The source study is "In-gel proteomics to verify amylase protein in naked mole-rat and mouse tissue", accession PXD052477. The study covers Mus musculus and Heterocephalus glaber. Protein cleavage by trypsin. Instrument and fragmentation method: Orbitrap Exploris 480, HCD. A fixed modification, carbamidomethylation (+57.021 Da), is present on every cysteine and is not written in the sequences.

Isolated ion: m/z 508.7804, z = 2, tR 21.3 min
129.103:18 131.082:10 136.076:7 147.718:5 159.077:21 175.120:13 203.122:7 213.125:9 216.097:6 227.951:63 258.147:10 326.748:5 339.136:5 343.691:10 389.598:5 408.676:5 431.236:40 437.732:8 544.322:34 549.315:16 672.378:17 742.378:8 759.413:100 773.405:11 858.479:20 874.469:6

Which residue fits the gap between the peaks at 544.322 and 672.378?
gap=128.056; residue=glutamine (Q); residue mass=128.059

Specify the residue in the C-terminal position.
Arginine (R).

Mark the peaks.
y1 +R (175.120), y4 +GQA (431.236), y5 +L (544.322), y6 +Q (672.378), y7 +S (759.413), y8 +V (858.479), b2 +SA (159.077), b3 +V (258.147), y7-NH3 (742.378), a2 (131.082), int(SQ) (216.097)

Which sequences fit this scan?
SAVSQLGQAR
Chance of being right: 0.99
Close rivals: none close

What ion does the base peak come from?
The peak at m/z 759.413 comes from y7, that is, the last 7 residues (SQLGQAR), charge 1+.